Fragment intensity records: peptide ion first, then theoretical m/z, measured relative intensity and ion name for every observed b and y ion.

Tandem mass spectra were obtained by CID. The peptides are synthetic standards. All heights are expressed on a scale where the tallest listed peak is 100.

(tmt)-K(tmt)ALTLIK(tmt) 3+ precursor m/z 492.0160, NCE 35
Mz 188.64, i 1, id y1++;
Mz 294.22, i 10, id b1++;
Mz 329.74, i 31, id b2++;
Mz 376.28, i 31, id y1;
Mz 386.28, i 60, id b3++;
Mz 436.80, i 49, id b4++;
Mz 493.34, i 5, id b5++;
Mz 549.89, i 23, id b6++;
Mz 587.43, i 3, id b1;
Mz 602.44, i 20, id y3;
Mz 658.47, i 100, id b2;
Mz 703.49, i 31, id y4;
Mz 771.55, i 2, id b3;
Mz 816.58, i 5, id y5;
Mz 872.60, i 1, id b4;
Mz 887.61, i 6, id y6;
Mz 985.68, i 3, id b5;
Mz 1098.77, i 2, id b6

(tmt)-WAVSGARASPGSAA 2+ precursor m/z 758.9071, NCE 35
Mz 248.12, i 3, id y3;
Mz 358.69, i 5, id y8++;
Mz 402.20, i 22, id y5;
Mz 416.25, i 37, id b1;
Mz 466.23, i 1, id y11++;
Mz 479.28, i 17, id b7++;
Mz 487.29, i 38, id b2;
Mz 489.23, i 5, id y6;
Mz 514.80, i 3, id b8++;
Mz 515.77, i 2, id y12++;
Mz 551.29, i 6, id y13++;
Mz 558.31, i 29, id b9++;
Mz 560.27, i 2, id y7;
Mz 586.36, i 44, id b3;
Mz 606.84, i 13, id b10++;
Mz 635.35, i 17, id b11++;
Mz 673.39, i 18, id b4;
Mz 678.86, i 74, id b12++;
Mz 714.38, i 100, id b13++;
Mz 716.37, i 16, id y8;
Mz 730.41, i 25, id b5;
Mz 787.41, i 8, id y9;
Mz 801.45, i 13, id b6;
Mz 844.43, i 24, id y10;
Mz 931.46, i 63, id y11;
Mz 957.55, i 7, id b7;
Mz 1028.58, i 6, id b8;
Mz 1030.53, i 45, id y12;
Mz 1101.56, i 80, id y13;
Mz 1115.62, i 17, id b9;
Mz 1269.69, i 5, id b11;
Mz 1356.72, i 1, id b12

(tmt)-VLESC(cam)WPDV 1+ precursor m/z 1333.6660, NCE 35
Mz 442.32, i 5, id b2;
Mz 571.37, i 19, id b3;
Mz 658.40, i 13, id b4;
Mz 676.28, i 2, id y5;
Mz 818.43, i 53, id b5;
Mz 1004.51, i 100, id b6;
Mz 1005.43, i 6, id y8;
Mz 1101.56, i 2, id b7;
Mz 1216.59, i 61, id b8

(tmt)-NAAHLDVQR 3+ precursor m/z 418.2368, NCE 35
Mz 175.12, i 9, id y1;
Mz 201.63, i 13, id y3++;
Mz 303.18, i 10, id y2;
Mz 312.18, i 100, id b4++;
Mz 315.68, i 2, id y5++;
Mz 344.21, i 27, id b1;
Mz 368.72, i 17, id b5++;
Mz 384.21, i 36, id y6++;
Mz 402.25, i 35, id y3;
Mz 426.23, i 22, id b6++;
Mz 475.77, i 9, id b7++;
Mz 486.29, i 82, id b3;
Mz 517.27, i 57, id y4;
Mz 539.80, i 9, id b8++;
Mz 623.35, i 14, id b4;
Mz 630.36, i 56, id y5;
Mz 767.42, i 3, id y6

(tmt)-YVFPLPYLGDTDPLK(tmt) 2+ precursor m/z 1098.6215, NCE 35
Mz 376.28, i 18, id y1;
Mz 393.23, i 16, id b1;
Mz 489.36, i 3, id y2;
Mz 492.30, i 23, id b2;
Mz 586.41, i 100, id y3;
Mz 639.37, i 36, id b3;
Mz 674.37, i 2, id y10++;
Mz 701.44, i 3, id y4;
Mz 730.91, i 2, id y11++;
Mz 736.42, i 4, id b4;
Mz 802.49, i 16, id y5;
Mz 849.51, i 29, id b5;
Mz 852.97, i 4, id y13++;
Mz 902.51, i 2, id y14++;
Mz 917.51, i 4, id y6;
Mz 946.56, i 1, id b6;
Mz 974.54, i 10, id y7;
Mz 1087.62, i 4, id y8;
Mz 1109.62, i 3, id b7;
Mz 1222.71, i 7, id b8;
Mz 1250.68, i 2, id y9;
Mz 1279.73, i 2, id b9;
Mz 1347.74, i 23, id y10;
Mz 1394.76, i 9, id b10;
Mz 1460.82, i 2, id y11;
Mz 1495.80, i 2, id b11;
Mz 1557.87, i 20, id y12;
Mz 1610.83, i 36, id b12;
Mz 1704.94, i 7, id y13;
Mz 1707.88, i 3, id b13;
Mz 1804.01, i 2, id y14;
Mz 1820.97, i 1, id b14

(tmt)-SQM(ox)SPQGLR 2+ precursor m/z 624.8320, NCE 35
Mz 288.20, i 8, id y2;
Mz 317.20, i 43, id b1;
Mz 329.19, i 6, id y6++;
Mz 345.22, i 12, id y3;
Mz 402.71, i 4, id y7++;
Mz 445.26, i 41, id b2;
Mz 466.73, i 4, id y8++;
Mz 473.28, i 18, id y4;
Mz 570.34, i 100, id y5;
Mz 592.30, i 69, id b3;
Mz 657.37, i 49, id y6;
Mz 679.33, i 84, id b4;
Mz 776.38, i 2, id b5;
Mz 804.40, i 27, id y7;
Mz 904.44, i 61, id b6;
Mz 932.46, i 35, id y8;
Mz 961.46, i 29, id b7;
Mz 1074.55, i 55, id b8

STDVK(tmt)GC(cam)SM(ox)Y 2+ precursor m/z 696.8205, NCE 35
Mz 304.11, i 8, id b3;
Mz 329.12, i 15, id y2;
Mz 403.18, i 4, id b4;
Mz 409.23, i 1, id b6++;
Mz 416.15, i 25, id y3;
Mz 489.25, i 6, id b7++;
Mz 495.73, i 4, id y6++;
Mz 532.77, i 5, id b8++;
Mz 545.27, i 19, id y7++;
Mz 576.18, i 10, id y4;
Mz 602.78, i 43, id y8++;
Mz 606.28, i 37, id b9++;
Mz 633.20, i 60, id y5;
Mz 653.30, i 8, id y9++;
Mz 760.44, i 100, id b5;
Mz 817.46, i 17, id b6;
Mz 977.49, i 56, id b7;
Mz 990.46, i 40, id y6;
Mz 1064.52, i 26, id b8;
Mz 1089.53, i 3, id y7;
Mz 1204.55, i 3, id y8

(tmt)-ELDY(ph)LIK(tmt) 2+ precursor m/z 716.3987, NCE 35
Mz 359.21, i 28, id b1;
Mz 376.28, i 51, id y1;
Mz 472.30, i 17, id b2;
Mz 489.36, i 21, id y2;
Mz 587.32, i 100, id b3;
Mz 602.44, i 10, id y3;
Mz 830.35, i 14, id b4;
Mz 845.47, i 85, id y4;
Mz 943.44, i 30, id b5;
Mz 960.50, i 28, id y5;
Mz 1056.52, i 45, id b6;
Mz 1073.58, i 40, id y6

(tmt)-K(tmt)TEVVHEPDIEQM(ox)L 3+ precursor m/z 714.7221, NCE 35
Mz 279.14, i 8, id y2;
Mz 407.20, i 4, id y3;
Mz 409.26, i 4, id b3++;
Mz 458.80, i 4, id b4++;
Mz 508.33, i 10, id b5++;
Mz 536.24, i 10, id y4;
Mz 576.86, i 22, id b6++;
Mz 641.38, i 56, id b7++;
Mz 649.32, i 24, id y5;
Mz 689.91, i 2, id b8++;
Mz 747.42, i 42, id b9++;
Mz 803.96, i 52, id b10++;
Mz 861.40, i 12, id y7;
Mz 868.49, i 100, id b11++;
Mz 916.59, i 2, id b4;
Mz 932.51, i 92, id b12++;
Mz 990.44, i 2, id y8;
Mz 1006.03, i 4, id b13++;
Mz 1015.66, i 4, id b5;
Mz 1281.76, i 4, id b7

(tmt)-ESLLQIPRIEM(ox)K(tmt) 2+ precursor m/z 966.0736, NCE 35
Mz 786.97, i 100, id y11++;
Mz 800.47, i 67, id b5;
Mz 913.56, i 100, id b6;
Mz 1018.59, i 67, id y6;
Mz 1408.84, i 67, id b10

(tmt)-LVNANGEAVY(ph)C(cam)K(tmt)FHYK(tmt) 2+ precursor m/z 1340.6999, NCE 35
Mz 376.28, i 6, id y1;
Mz 442.32, i 28, id b2;
Mz 539.34, i 37, id y2;
Mz 556.37, i 36, id b3;
Mz 627.40, i 23, id b4;
Mz 676.40, i 40, id y3;
Mz 741.45, i 50, id b5;
Mz 798.47, i 19, id b6;
Mz 823.47, i 25, id y4;
Mz 877.45, i 4, id y9++;
Mz 927.51, i 100, id b7;
Mz 929.47, i 6, id b12++;
Mz 941.97, i 3, id y10++;
Mz 970.48, i 11, id y11++;
Mz 998.55, i 73, id b8;
Mz 1003.00, i 5, id b13++;
Mz 1027.50, i 6, id y12++;
Mz 1063.02, i 15, id y13++;
Mz 1071.53, i 41, id b14++;
Mz 1097.62, i 64, id b9;
Mz 1120.04, i 18, id y14++;
Mz 1153.07, i 58, id b15++;
Mz 1169.58, i 37, id y15++;
Mz 1180.72, i 23, id y5;
Mz 1340.64, i 11, id b10;
Mz 1500.68, i 5, id b11;
Mz 1583.78, i 36, id y7;
Mz 1682.85, i 13, id y8;
Mz 1753.89, i 48, id y9;
Mz 1857.93, i 9, id b12;
Mz 1882.93, i 4, id y10;
Mz 1939.95, i 23, id y11

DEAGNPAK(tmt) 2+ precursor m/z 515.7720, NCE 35
Mz 245.08, i 5, id b2;
Mz 316.11, i 5, id b3;
Mz 329.71, i 3, id y4++;
Mz 373.14, i 4, id b4;
Mz 376.28, i 31, id y1;
Mz 393.74, i 13, id y6++;
Mz 447.31, i 5, id y2;
Mz 458.26, i 2, id y7++;
Mz 487.18, i 43, id b5;
Mz 544.37, i 100, id y3;
Mz 584.23, i 1, id b6;
Mz 655.27, i 2, id b7;
Mz 658.41, i 5, id y4;
Mz 715.43, i 6, id y5;
Mz 786.47, i 1, id y6